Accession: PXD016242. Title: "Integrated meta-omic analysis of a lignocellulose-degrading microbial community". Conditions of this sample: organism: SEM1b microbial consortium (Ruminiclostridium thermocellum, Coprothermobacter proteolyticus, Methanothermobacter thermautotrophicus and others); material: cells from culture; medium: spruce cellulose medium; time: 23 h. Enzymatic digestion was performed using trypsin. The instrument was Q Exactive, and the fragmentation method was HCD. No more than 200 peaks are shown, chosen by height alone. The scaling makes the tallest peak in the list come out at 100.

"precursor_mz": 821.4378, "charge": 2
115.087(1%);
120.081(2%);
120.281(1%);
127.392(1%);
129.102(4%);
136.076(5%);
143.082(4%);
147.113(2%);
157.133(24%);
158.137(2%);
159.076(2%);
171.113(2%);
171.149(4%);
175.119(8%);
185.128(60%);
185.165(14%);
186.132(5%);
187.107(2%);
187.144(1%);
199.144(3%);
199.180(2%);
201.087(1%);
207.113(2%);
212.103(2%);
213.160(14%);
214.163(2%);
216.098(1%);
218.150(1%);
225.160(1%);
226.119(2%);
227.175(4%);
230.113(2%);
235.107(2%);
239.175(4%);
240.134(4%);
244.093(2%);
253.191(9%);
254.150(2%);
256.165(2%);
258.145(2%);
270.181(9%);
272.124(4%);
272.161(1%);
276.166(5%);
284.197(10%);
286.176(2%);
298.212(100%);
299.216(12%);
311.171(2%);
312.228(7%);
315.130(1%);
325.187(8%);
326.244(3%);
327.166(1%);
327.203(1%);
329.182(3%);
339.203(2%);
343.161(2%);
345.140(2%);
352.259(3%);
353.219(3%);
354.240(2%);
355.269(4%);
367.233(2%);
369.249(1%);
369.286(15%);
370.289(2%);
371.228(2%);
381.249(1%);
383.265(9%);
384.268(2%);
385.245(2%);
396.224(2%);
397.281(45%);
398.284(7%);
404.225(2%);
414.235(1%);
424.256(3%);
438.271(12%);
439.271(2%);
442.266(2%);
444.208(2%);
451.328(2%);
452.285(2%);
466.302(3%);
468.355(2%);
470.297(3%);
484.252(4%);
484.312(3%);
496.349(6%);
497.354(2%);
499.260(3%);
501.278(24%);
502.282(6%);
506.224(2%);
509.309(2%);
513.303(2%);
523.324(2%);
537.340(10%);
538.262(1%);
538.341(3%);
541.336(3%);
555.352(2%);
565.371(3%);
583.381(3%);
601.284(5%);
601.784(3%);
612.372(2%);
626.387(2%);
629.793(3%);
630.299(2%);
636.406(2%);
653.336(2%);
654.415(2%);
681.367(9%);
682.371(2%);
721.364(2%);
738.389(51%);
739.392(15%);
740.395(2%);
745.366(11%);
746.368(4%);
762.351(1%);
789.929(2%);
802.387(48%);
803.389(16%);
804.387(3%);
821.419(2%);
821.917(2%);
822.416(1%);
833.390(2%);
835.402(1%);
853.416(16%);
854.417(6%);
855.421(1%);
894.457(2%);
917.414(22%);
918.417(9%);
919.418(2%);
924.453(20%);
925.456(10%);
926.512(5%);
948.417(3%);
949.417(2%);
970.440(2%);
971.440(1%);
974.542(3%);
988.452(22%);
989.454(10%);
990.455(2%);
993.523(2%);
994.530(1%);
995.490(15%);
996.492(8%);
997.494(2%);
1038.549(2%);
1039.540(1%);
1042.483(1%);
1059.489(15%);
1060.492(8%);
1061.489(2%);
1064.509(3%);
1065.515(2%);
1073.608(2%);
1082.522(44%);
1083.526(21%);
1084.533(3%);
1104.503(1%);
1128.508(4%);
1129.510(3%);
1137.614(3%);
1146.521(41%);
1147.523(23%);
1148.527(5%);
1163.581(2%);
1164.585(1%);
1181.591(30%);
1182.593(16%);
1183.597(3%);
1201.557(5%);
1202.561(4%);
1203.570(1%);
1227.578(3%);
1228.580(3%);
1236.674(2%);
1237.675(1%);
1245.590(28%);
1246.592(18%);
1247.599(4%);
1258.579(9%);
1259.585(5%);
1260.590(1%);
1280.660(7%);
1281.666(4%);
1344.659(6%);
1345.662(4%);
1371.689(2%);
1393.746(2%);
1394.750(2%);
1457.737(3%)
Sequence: AILVVSAADGPM(+15.99)PQTR - very high, 98%
Modifications: oxidation on M12; Chemical formula: C70H120N20O23S; Theoretical neutral mass: 1640.8556 Da; Bond coverage: 13 of 15; Precursor neutral mass: 1640.861 Da; Specificity: one end was not made by the enzyme; Order taken from the database: A1-I2, P11-M12
Fragment assignments: 115.087 is internal AA-28 | 143.082 is internal AA | 157.133 is a2 | 158.137 is a2 isotope | 159.076 is internal SA | 171.149 is internal VV-28 | 175.119 is y1 | 185.128 is b2 | 185.165 is internal LV-28 | 186.132 is b2 isotope | 187.107 is internal VS | 199.144 is internal VV | 199.180 is internal IL-28 | 212.103 is internal QT-18 | 213.160 is internal LV | 214.163 is internal LV isotope | 226.119 is internal PQ | 227.175 is internal IL | 230.113 is internal QT | 240.134 is internal VSA-18 | 244.093 is internal ADG | 258.145 is internal VSA | 276.166 is y2 | 286.176 is internal VVS | 298.212 is b3 | 299.216 is b3 isotope | 312.228 is internal LVV | 315.130 is internal AADG | 326.244 is internal ILV | 327.166 is internal PQT | 329.182 is internal VSAA | 345.140 is internal SAAD | 369.286 is a4 | 370.289 is a4 isotope | 397.281 is b4 | 398.284 is b4 isotope | 404.225 is y3 | 468.355 is a5 | 484.252 is y4-17 | 496.349 is b5 | 497.354 is b5 isotope | 501.278 is y4 | 502.282 is y4 isotope | 565.371 is b6-18 | 583.381 is b6 | 636.406 is b7-18 | 654.415 is b7 | 681.367 is y6-64 | 682.371 is y6-64 isotope | 738.389 is y7-64 | 739.392 is y7-64 isotope | 740.395 is y7-64 2nd isotope | 745.366 is y6 | 746.368 is y6 isotope | 802.387 is y7 | 803.389 is y7 isotope | 804.387 is y7 2nd isotope | 853.416 is y8-64 | 854.417 is y8-64 isotope | 855.421 is y8-64 2nd isotope | 917.414 is y8 | 918.417 is y8 isotope | 919.418 is y8 2nd isotope | 924.453 is y9-64 | 925.456 is y9-64 isotope | 970.440 is y9-18 | 971.440 is y9-18 isotope | 988.452 is y9 | 989.454 is y9 isotope | 990.455 is y9 2nd isotope | 995.490 is y10-64 | 996.492 is y10-64 isotope | 997.494 is y10-64 2nd isotope | 1059.489 is y10 | 1060.492 is y10 isotope | 1061.489 is y10 2nd isotope | 1082.522 is y11-64 | 1083.526 is y11-64 isotope | 1084.533 is y11-64 2nd isotope | 1128.508 is y11-18 | 1129.510 is y11-18 isotope | 1146.521 is y11 | 1147.523 is y11 isotope | 1148.527 is y11 2nd isotope | 1181.591 is y12-64 | 1182.593 is y12-64 isotope | 1183.597 is y12-64 2nd isotope | 1227.578 is y12-18 | 1228.580 is y12-18 isotope | 1245.590 is y12 | 1246.592 is y12 isotope | 1247.599 is y12 2nd isotope | 1280.660 is y13-64 | 1281.666 is y13-64 isotope | 1344.659 is y13 | 1345.662 is y13 isotope | 1393.746 is y14-64 | 1394.750 is y14-64 isotope | 1457.737 is y14